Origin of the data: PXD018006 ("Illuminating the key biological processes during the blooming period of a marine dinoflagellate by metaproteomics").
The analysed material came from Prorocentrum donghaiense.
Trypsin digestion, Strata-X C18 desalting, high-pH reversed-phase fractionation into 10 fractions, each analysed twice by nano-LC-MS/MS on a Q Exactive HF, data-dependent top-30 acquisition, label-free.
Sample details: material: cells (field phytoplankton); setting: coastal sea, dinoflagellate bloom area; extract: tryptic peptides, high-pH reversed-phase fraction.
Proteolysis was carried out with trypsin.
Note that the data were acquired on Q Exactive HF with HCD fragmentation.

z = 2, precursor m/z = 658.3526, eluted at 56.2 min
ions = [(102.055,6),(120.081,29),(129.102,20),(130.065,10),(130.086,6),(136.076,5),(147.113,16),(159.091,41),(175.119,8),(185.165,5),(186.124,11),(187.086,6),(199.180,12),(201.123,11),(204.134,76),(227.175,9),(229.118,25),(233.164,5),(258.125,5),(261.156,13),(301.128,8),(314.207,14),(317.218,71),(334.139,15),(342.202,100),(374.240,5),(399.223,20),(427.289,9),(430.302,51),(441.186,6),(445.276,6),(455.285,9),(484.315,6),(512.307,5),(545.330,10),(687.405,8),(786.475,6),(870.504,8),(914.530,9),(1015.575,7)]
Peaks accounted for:
| m/z | ion |
|---|---|
| 102.055 | Imm-E |
| 129.102 | y1-H2O |
| 130.086 | y1-NH3 |
| 147.113 | y1 |
| 159.091 | Imm-W |
| 186.124 | y2-H2O |
| 204.134 | y2 |
| 261.156 | y3 |
| 301.128 | b2 |
| 342.202 | internal VLE |
| 374.240 | y4 |
| 441.186 | b4-H2O |
| 445.276 | y5 |
| 687.405 | y7 |
| 786.475 | y8 |
| 914.530 | y10 |
| 1015.575 | y11 |
Match: [Carbamyl]-AWTGAVLEAIGGK [high, 85%]
Modifications: carbamylation on the N-terminus
Chemical formula: C59H94N16O18
Calculated mass: 1314.6932 Da
Matched intensity: 50%
Backbone bonds with an ion: 9 of 12
Precursor neutral mass: 1314.691 Da